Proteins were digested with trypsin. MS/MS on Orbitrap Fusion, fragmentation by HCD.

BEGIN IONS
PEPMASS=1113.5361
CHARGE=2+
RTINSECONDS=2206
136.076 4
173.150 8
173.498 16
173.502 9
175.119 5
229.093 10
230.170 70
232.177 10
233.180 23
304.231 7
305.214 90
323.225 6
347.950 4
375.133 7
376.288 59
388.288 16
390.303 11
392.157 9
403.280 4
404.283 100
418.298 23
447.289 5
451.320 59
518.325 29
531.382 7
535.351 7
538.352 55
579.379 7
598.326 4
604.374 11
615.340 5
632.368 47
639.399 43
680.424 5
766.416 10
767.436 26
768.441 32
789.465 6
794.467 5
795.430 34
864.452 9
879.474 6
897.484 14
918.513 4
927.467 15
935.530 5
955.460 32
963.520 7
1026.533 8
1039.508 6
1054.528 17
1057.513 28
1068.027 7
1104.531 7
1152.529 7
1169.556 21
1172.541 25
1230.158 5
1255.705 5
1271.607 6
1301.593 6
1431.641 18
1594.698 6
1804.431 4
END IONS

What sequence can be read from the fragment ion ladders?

Given a precursor m/z of 1113.5361 and a charge of 2+, the neutral mass equals 2225.058 Da.

Beginning at water plus a proton (19.018), read the y ions from the C-terminus:
y1 451.320: +432.302 = K(+304.21)
y2 538.352: +87.032 = S
y3 639.399: +101.047 = T
y4 768.441: +129.042 = E
y5 897.484: +129.043 = E
y6 1057.513: +160.029 = C(+57.02)
y7 1172.541: +115.028 = D
y8 1271.607: +99.066 = V
y9 1431.641: +160.034 = C(+57.02)
y10 1594.698: +163.057 = Y
Intact peptide (MH+) less the final y ion: 631.37 = an unassigned stretch

b ions read from the N-terminal end; the starting point is a proton (1.007):
b1 404.283: +403.276 = V with the terminal +304.21
b2 518.325: +114.042 = N
b3 632.368: +114.043 = N
b4 795.430: +163.062 = Y
b5 955.460: +160.030 = C(+57.02)
b6 1054.528: +99.068 = V
b7 1169.556: +115.028 = D

The matching peptide is [TMTpro]-VNNYC[Carbamidomethyl]VDC[Carbamidomethyl]EETSK[TMTpro]; 2225.059 Da is its calculated mass.

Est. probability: 0.99
Explained peaks: 136.08 = imm Y; 229.09 = internal-NN; 305.21 = tag ion; 375.13 = internal-C[Carbamidomethyl]VD; 376.29 = a1+; 392.16 = internal-NNY; 404.28 = b1+; 451.32 = y1+; 518.33 = b2+; 538.35 = y2+; 604.37 = a3+; 615.34 = b3-NH3+; 632.37 = b3+; 639.40 = y3+; 767.44 = a4+; 768.44 = y4+; 795.43 = b4+; 879.47 = y5-H2O+; 897.48 = y5+; 927.47 = a5+; 955.46 = b5+; 1026.53 = a6+; 1039.51 = y6-H2O+; 1054.53 = b6+; 1057.51 = y6+; 1104.53 = precursor-H2O++; 1152.53 = b7-NH3+; 1169.56 = b7+; 1172.54 = y7+; 1271.61 = y8+; 1431.64 = y9+; 1594.70 = y10+